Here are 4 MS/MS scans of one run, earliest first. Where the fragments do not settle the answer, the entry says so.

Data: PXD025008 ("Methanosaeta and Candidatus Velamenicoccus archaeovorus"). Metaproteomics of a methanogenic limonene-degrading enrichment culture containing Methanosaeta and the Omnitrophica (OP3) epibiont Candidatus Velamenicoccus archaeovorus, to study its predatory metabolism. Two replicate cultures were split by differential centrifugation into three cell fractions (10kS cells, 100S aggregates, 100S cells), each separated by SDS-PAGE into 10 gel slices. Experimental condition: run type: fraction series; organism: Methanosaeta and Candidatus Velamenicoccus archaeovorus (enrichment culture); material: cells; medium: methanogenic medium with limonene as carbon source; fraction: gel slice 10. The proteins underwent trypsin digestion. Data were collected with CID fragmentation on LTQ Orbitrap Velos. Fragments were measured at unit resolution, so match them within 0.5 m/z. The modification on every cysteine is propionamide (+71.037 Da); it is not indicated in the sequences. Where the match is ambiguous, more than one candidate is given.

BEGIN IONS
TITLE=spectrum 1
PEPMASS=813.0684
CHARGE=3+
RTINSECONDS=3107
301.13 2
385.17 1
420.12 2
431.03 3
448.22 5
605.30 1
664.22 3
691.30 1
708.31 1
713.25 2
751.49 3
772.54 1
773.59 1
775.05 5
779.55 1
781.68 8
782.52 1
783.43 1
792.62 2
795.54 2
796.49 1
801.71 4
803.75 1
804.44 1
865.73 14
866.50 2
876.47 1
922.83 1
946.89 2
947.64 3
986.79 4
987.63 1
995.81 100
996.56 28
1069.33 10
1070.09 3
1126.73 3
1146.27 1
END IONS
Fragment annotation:
  781.68 y13 2+
  865.73 y15 2+
  946.89 y16 2+
  995.81 y17 2+
  1069.33 y18 2+
  713.25 y18 3+
  1126.73 y19 2+
  751.49 y19 3+
  448.22 b4
  420.12 a4
Proposed peptide: NAN[Deamidated]FPYPAPPKETDDYDKIIK (confidence 80%) / N[Deamidated]ANFPYPAPPKETDDYDKIIK (confidence 15%)
Localization is not certain.

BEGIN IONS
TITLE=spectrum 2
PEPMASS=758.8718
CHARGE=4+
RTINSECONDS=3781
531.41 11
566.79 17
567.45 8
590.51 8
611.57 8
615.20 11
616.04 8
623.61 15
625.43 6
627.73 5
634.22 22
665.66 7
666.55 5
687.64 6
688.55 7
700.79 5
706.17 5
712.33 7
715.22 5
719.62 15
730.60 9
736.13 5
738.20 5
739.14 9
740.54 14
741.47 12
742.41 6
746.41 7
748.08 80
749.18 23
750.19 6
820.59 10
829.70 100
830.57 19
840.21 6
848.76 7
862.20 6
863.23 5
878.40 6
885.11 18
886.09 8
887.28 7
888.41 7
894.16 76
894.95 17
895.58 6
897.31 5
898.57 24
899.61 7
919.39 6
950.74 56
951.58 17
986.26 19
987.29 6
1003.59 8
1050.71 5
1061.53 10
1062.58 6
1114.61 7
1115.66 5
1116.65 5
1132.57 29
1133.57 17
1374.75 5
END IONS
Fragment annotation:
  719.62 y12 2+
  748.08 y13 2+
  829.70 y14 2+
  894.16 y15 2+
  950.74 y16 2+
  634.22 y16 3+
  986.26 y17 2+
  625.43 b6
  712.33 b7
  898.57 b9
  1061.53 b10
  531.41 b10 2+
  1132.57 b11
  566.79 b11 2+
  623.61 b12 2+
  1374.75 b13
  1003.59 y8-H2O
  820.59 y14-H2O 2+
  885.11 y15-H2O 2+
  1114.61 b11-H2O
  899.61 b9 iso1
  1062.58 b10 iso1
  1115.66 b11-H2O iso1
  1133.57 b11 iso1
Proposed peptide: LPAETISADYALEYGTDSLYM[Oxidation]HKDALK with an M+1 precursor (confidence 98%)

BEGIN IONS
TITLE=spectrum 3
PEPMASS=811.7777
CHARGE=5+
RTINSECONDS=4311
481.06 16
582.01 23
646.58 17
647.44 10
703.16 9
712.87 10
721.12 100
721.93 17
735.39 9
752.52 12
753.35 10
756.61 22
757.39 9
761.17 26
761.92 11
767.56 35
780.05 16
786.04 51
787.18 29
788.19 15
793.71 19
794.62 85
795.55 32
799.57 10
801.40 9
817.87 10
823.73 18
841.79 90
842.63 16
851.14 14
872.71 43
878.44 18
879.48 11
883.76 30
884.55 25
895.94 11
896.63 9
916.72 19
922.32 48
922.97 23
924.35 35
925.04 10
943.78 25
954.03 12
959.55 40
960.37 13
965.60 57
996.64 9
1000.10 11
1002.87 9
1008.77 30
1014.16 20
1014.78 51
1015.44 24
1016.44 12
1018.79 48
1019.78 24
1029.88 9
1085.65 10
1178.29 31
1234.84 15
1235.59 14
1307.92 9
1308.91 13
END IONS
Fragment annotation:
  1014.78 y9
  721.12 y13 2+
  794.62 y14 2+
  851.14 y15 2+
  1000.10 y18 2+
  841.79 y23 3+
  922.32 y25 3+
  965.60 y26 3+
  1015.44 b8
  582.01 b9 2+
  646.58 b10 2+
  767.56 b12 2+
  1085.65 b18 2+
  1178.29 b20 2+
  786.04 b20 3+
  1234.84 b21 2+
  872.71 b22 3+
  996.64 y9-H2O
  943.78 y17 2+ or y8
  1016.44 b8 iso1
Proposed peptide: NYHAWDPMFENQTN[Deamidated]GHIINALFPQSNAHNIDLM[Oxidation]GK (confidence 75%) / N[Deamidated]YHAWDPMFENQTNGHIINALFPQSNAHNIDLM[Oxidation]GK (confidence 5%)
Localization is not certain.

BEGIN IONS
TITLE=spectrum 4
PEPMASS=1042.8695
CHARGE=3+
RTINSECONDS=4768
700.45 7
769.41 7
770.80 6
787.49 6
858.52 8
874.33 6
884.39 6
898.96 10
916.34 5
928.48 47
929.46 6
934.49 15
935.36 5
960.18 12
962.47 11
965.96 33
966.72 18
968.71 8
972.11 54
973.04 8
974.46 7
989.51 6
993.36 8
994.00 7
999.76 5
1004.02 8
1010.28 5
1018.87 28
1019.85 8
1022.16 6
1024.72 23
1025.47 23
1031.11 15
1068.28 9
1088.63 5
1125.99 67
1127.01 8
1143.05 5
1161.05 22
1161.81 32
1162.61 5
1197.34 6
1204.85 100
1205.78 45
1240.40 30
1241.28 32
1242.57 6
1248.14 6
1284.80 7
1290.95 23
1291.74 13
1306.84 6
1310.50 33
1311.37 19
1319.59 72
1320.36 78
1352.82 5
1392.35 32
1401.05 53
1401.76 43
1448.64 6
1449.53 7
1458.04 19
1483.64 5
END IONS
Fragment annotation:
  968.71 y16 2+
  1018.87 y17 2+
  1125.99 y19 2+
  1161.81 y20 2+
  1204.85 y21 2+
  1240.40 y22 2+
  1290.95 y23 2+
  1319.59 y24 2+
  1401.05 y25 2+
  934.49 y25 3+
  1458.04 y26 2+
  972.11 y26 3+
  700.45 b7-H2O
  787.49 b8-H2O
  858.52 b9-H2O
  993.36 b19-H2O 2+ or y8-NH3
Proposed peptide: VLLYGTASADVTQ[Deamidated]DIIDLLNNQYKQDSK (confidence 60%) / VLLYGTASADVTQDIIDLLN[Deamidated]NQYKQDSK (confidence 10%)
Localization is not certain.